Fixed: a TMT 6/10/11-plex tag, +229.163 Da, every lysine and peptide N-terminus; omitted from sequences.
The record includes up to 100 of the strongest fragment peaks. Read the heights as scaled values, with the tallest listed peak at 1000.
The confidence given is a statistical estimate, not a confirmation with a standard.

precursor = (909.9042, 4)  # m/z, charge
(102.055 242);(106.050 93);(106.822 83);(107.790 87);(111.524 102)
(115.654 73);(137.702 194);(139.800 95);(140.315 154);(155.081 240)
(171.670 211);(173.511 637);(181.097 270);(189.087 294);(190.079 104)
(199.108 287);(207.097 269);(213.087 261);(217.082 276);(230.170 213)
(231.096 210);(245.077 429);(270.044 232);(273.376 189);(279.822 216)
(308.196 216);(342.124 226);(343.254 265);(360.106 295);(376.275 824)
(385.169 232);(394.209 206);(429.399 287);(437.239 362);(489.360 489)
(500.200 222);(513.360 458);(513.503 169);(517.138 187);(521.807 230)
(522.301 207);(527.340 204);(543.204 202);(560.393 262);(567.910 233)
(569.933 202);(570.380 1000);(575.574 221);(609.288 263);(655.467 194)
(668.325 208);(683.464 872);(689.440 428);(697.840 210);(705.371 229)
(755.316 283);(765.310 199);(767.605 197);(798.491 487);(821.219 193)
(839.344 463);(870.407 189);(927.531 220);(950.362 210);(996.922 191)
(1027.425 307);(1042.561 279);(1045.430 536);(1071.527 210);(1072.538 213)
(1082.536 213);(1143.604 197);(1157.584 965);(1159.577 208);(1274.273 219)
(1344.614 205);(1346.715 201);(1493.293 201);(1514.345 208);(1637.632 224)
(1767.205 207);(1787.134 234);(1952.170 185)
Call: LGLGIDEDDPTADDTSAAVTEEM(ox)PPLEGDDDTS (leaning); else LGLGIDEDDP(ox)TADDTSAAVTEEMPPLEGDDDTS (doubtful)
The peaks do not settle the modification site.
Species: Homo sapiens
Measured neutral mass: 3635.588 Da
Fragment annotation, assuming the first:
  102.055 imm. E
  106.050 y(1)
  189.087 y(2)-H2O
  207.097 y(2)
  230.170 whole tag
  308.196 internal PPL
  343.254 b(1)
  360.106 internal DED
  385.169 internal DPTA
  437.239 internal PPLE
  500.200 internal PTADD
  513.360 b(3)
  570.380 b(4)
  609.288 internal PPLEGD
  655.467 a(5)
  683.464 b(5)
  798.491 b(6)
  927.531 b(7)
  1027.425 y(10)-H2O
  1042.561 b(8)
  1045.430 y(10)
  1157.584 b(9)

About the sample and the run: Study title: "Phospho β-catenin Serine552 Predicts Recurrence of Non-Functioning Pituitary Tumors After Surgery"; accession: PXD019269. Sample from Homo sapiens. The sample: material: pituitary tumour tissue; clinical group: non-functioning pituitary tumour; extract: TiO2 phosphopeptide enrichment; tmt channels: non-invasive/non-recurrent (126), invasive (127, 129), recurrent (130); fraction: bRPLC fraction 10. Enzyme: trypsin. How were the spectra acquired? On LTQ Orbitrap, using HCD.